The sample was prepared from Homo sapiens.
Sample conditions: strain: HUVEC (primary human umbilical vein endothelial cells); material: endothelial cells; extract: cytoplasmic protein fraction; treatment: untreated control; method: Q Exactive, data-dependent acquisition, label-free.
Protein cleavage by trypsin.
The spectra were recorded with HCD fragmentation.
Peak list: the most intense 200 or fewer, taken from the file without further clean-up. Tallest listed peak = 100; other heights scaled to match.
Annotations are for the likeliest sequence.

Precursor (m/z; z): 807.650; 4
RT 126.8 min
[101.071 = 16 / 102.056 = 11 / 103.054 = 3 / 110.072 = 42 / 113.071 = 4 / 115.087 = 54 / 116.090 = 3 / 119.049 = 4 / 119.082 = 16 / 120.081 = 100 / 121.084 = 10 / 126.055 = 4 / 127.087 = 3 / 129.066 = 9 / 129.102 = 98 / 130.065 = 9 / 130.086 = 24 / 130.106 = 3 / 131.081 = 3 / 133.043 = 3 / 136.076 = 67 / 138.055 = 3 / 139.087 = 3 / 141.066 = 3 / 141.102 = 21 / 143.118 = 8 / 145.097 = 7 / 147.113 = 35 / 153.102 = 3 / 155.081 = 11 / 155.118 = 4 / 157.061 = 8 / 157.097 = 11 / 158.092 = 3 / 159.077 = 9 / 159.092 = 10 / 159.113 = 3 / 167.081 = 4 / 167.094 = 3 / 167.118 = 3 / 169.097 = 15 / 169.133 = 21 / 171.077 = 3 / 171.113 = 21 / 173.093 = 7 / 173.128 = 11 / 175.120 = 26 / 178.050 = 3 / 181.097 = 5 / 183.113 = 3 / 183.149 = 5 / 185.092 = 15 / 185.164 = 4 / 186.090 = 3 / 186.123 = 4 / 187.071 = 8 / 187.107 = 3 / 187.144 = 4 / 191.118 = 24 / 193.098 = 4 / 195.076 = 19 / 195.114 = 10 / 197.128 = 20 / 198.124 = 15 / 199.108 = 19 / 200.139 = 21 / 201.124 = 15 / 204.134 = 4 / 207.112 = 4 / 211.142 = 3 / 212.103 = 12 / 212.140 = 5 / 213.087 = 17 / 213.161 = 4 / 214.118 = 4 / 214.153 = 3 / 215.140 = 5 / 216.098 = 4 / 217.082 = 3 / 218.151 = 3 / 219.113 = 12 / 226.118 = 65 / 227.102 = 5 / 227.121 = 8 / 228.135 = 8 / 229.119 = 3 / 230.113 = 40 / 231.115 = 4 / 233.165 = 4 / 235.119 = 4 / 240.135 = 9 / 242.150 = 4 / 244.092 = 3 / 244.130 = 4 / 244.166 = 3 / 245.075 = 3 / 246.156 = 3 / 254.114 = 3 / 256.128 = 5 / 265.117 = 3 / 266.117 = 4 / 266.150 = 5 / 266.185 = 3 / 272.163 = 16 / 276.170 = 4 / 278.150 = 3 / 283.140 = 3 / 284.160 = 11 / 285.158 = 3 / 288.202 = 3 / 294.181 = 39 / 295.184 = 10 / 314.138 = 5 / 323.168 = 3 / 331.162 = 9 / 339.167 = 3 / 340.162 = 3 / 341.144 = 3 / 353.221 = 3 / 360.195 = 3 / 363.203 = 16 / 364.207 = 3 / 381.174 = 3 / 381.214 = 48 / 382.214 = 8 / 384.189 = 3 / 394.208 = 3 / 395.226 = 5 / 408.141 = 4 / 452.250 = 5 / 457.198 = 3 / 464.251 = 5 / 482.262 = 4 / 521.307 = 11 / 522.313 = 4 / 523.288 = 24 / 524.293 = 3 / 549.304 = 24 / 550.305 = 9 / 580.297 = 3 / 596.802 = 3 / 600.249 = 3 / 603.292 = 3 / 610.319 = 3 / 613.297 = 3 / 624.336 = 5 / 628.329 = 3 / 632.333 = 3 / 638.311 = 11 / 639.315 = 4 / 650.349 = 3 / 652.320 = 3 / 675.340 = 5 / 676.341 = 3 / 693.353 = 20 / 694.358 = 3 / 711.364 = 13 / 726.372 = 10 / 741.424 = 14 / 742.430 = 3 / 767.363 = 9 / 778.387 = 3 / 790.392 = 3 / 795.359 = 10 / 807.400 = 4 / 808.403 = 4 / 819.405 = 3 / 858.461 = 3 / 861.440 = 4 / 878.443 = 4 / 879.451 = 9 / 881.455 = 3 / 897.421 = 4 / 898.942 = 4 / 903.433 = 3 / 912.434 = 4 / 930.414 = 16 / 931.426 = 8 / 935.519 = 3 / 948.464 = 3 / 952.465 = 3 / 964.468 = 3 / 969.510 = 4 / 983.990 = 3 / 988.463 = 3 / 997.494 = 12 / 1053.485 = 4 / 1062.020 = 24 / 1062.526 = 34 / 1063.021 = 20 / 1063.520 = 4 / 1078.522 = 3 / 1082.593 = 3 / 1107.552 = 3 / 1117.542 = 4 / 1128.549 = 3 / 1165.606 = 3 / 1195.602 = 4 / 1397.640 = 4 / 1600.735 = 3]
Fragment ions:
  147.113 y1 +K
  294.181 y2 +F
  381.214 y3 +S
  452.250 y4 +A
  523.288 y5 +A
  638.311 y6 +D
  767.363 y7 +E
  930.414 y8 +Y
  1062.020 y19(2+)
  230.113 b2 +TQ
  331.162 b3 +T
  624.336 b6 +PPV
  711.364 b7 +S
  879.451 b9 +PA
  129.102 y1-H2O
  130.086 y1-NH3
  276.170 y2-H2O
  363.203 y3-H2O
  457.198 y8-NH3(2+)
  1117.542 y20-H2O(2+)
  212.103 b2-H2O
  213.087 b2-NH3
  314.138 b3-NH3
  693.353 b7-H2O
  861.440 b9-H2O
  256.128 int(SPA)
  266.150 int(PAP)
  284.160 int(PVS)
  360.195 int(PVY)
  395.226 int(TPPV)
  408.141 int(YED)
  549.304 int(PPVSPA)
  613.297 int(PTEER)
  101.071 Imm-Q
  102.056 Imm-E
  120.081 Imm-F
  136.076 Imm-Y
  121.084 Imm-F+i
  130.106 y1-H2O+i
  231.115 b2+i
  295.184 y2+i
  364.207 y3-H2O+i
  382.214 y3+i
  524.293 y5+i
  550.305 int(PPVSPA)+i
  639.315 y6+i
  694.358 b7-H2O+i
  1062.526 y19(2+)+i
  1063.021 y19(2+)+2i
  1063.520 y19(2+)+3i
Likeliest peptide: TQTPPVSPAPQ[Deamidated]PTEERLPSSPVYEDAASFK, probability 65% or TQTPPVSPAPQPTEERLPSSPVYEDAASFK via the M+1 peak, probability 25%
Either deamidation, or the instrument picked a heavier isotope.
From protein: Src substrate cortactin (CTTN, Q14247)
Protein's organism: Homo sapiens
Neutral mass: 3226.571 Da